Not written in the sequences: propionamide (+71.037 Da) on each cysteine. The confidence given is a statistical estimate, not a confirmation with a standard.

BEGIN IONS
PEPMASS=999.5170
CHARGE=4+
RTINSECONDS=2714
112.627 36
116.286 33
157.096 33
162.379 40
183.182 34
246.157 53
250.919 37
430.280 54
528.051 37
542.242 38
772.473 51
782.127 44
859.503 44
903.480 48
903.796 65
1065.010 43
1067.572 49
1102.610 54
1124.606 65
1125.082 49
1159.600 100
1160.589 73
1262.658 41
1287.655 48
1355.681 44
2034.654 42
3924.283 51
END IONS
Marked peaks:
246.157: y2 +AR
430.280: y4 +AI
772.473: y7 +TLQ
859.503: y8 +S
1159.600: y11 +GDQ
1287.655: y12 +Q
1102.610: b11
1124.606: b21++
903.480: b25+++
Candidate: KGFLETLAANGYVEGKNLQVDFQNAQGDQSTLQAIAR - 60% or something unlisted - 40%

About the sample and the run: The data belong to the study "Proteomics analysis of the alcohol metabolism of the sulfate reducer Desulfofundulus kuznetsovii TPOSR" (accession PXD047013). Sample: Desulfofundulus sp. TPOSR. Recorded for this sample: strain: TPOSR (DSM 110707); genome: GCF_011393055.1; material: cells; treatment: lactate (20 mM) as electron donor; time: mid-exponential phase. Cleavage enzyme: trypsin. MS2 spectra: HCD, acquired on Orbitrap Exploris 480.